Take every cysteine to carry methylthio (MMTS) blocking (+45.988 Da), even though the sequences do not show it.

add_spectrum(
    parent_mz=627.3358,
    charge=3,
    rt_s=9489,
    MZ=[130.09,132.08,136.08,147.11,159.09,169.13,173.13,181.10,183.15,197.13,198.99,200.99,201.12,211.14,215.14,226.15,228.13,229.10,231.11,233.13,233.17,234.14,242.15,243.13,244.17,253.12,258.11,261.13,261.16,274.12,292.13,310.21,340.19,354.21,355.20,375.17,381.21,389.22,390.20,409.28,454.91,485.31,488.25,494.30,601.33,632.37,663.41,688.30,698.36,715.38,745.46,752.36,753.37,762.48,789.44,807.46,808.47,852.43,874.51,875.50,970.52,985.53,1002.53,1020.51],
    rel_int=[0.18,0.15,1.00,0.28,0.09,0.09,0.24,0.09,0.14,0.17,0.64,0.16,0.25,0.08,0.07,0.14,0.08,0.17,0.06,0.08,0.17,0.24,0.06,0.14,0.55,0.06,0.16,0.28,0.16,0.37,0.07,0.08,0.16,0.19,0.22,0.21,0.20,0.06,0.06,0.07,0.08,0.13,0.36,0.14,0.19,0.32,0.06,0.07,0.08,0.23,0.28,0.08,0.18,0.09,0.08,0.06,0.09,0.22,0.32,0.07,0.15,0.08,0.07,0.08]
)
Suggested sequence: M[Oxidation]LNLLNYQELFIQPK
How sure: confident, 99%
Modified residues: oxidation on M1; Molecular formula: C87H138N20O24S; Calculated mass: 1878.9914 Da; Precursor error: -3.1 ppm; Matched intensity: 57%; Bonds covered: 11 of 14; From protein: Nucleoporin NUP188 (NUP188, P52593); Position in protein: 1560-1574
Ion assignments: 147.11 y1; 244.17 y2; 485.31 y4; 632.37 y5; 745.46 y6; 874.51 y7; 261.13 b2; 375.17 b3; 488.25 b4; 601.33 b5; 715.38 b6; 130.09 y1-NH3; 226.15 y2-H2O; 354.21 y3-H2O; 355.20 y3-NH3; 985.53 y8-NH3; 197.13 b2-CH4SO; 698.36 b6-NH3; 233.13 a2; 215.14 internal EL-CO; 228.13 internal LN; 233.17 internal LF-CO; 242.15 internal IQ; 243.13 internal EL; 258.11 internal QE; 261.16 internal LF; 292.13 internal YQ; 389.22 internal FIQ; 390.20 internal ELF; 136.08 Y immonium

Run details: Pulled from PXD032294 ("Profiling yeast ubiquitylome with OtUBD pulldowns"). Sample organism: Saccharomyces cerevisiae. Sample details: material: whole cell lysate, affinity pulldown eluate; medium: YPD; time: mid-exponential phase. The digesting enzyme was trypsin. The instrument was Q Exactive.